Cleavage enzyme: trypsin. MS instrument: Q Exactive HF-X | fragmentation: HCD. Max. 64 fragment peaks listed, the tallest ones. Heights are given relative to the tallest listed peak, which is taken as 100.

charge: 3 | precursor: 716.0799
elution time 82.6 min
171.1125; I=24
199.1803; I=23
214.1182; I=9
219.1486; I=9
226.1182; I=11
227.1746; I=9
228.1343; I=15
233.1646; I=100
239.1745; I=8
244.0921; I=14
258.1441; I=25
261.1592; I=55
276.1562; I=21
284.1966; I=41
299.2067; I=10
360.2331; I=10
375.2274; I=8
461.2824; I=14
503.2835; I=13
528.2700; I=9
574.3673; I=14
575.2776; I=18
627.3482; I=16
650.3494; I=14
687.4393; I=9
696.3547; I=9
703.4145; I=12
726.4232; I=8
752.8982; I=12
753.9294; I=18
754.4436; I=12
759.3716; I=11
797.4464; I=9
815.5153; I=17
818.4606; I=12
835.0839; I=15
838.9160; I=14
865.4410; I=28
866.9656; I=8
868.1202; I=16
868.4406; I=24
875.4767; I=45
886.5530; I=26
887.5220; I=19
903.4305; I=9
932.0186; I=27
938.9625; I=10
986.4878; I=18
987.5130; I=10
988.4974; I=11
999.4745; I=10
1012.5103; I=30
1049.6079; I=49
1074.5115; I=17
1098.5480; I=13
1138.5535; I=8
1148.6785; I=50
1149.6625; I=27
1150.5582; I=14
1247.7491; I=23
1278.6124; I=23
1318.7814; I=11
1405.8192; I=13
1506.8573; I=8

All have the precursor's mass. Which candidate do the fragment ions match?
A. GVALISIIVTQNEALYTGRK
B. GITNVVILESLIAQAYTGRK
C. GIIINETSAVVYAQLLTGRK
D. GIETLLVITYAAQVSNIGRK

The answer is C. Tally of matched b and y ions: 3 for A, 3 for B, 19 for C and 2 for D.

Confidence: 0.99
Annotation: {"b2": 171.1125, "int SAV": 258.1441, "b3": 284.1966, "y3": 360.2331, "y4": 461.2824, "y5": 574.3673, "y6": 687.4393, "y13^2": 703.4145, "y14^2": 753.9294, "y7": 815.5153, "y15^2": 818.4606, "y16-NH3^2": 866.9656, "y16^2": 875.4767, "y8": 886.5530, "y17^2": 932.0186, "y9": 1049.6079, "y10": 1148.6785, "y11": 1247.7491, "y12": 1318.7814, "y13": 1405.8192, "y14": 1506.8573}